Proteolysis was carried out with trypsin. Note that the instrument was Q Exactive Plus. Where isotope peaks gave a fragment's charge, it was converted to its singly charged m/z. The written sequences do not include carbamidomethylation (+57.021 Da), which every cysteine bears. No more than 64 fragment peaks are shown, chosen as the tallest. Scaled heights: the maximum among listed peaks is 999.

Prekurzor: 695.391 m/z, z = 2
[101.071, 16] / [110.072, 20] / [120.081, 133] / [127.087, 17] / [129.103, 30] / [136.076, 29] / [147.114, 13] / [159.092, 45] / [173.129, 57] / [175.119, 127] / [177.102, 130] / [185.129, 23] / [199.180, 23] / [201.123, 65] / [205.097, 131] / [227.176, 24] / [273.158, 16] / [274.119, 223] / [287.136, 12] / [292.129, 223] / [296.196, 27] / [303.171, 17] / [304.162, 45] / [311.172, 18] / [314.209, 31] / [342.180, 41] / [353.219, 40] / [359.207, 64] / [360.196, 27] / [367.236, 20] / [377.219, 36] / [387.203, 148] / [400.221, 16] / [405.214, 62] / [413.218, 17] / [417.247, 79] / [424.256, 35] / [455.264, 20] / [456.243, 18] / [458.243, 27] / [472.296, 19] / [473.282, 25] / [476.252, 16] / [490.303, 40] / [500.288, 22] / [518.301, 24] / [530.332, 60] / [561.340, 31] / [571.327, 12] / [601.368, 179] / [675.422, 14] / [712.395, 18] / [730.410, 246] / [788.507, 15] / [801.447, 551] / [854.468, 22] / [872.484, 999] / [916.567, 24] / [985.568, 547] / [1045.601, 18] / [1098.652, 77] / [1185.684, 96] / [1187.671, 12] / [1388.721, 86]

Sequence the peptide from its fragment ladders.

With a charge of 2+, the precursor at m/z 695.391 amounts to 1388.767 Da as a neutral molecule.

Here is the y series, read from the C-terminus and starting from water plus a proton (19.018):
y1 175.119: +156.101 = R
y2 304.162: +129.043 = E
y3 417.247: +113.085 = L/I
y4 530.332: +113.085 = L/I
y5 601.368: +71.036 = A
y6 730.410: +129.042 = E
y7 801.447: +71.037 = A
y8 872.484: +71.037 = A
y9 985.568: +113.084 = L/I
y10 1098.652: +113.084 = L/I
y11 1185.684: +87.032 = S
Last y ion to MH+: 204.09 = a gap that may be F + G (this step gives no order)

The b ions, taken from the N-terminus, build up from a proton (1.007):
b2 205.097: +204.090 = a gap that may be F + G (this step gives no order)
b3 292.129: +87.032 = S
b4 405.214: +113.085 = L/I
b5 518.301: +113.087 = L/I

From these steps alone: {204.090}SLLAAEALLER. L stands for leucine or isoleucine, which have the same mass.

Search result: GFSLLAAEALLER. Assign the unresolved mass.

- GF: calculated 204.090, observed 204.090
Peptide mass: 1388.766 Da (calculated).

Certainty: 99%
Fragment matches: 120.081 (imm(F)); 173.129 (int SL-CO); 175.119 (y1); 177.102 (a2); 185.129 (int LA); 199.180 (int LL-CO); 201.123 (int SL); 205.097 (b2); 227.176 (int LL); 274.119 (b3-H2O); 287.136 (y2-NH3); 292.129 (b3); 296.196 (int SLL-H2O); 304.162 (y2); 314.209 (int SLL); 377.219 (a4); 387.203 (b4-H2O); 400.221 (y3-NH3); 405.214 (b4); 417.247 (y3); 490.303 (a5); 500.288 (b5-H2O); 518.301 (b5); 530.332 (y4); 571.327 (b6-H2O); 601.368 (y5); 712.395 (y6-H2O); 730.410 (y6); 801.447 (y7); 854.468 (y8-H2O); 872.484 (y8); 985.568 (y9); 1098.652 (y10); 1185.684 (y11)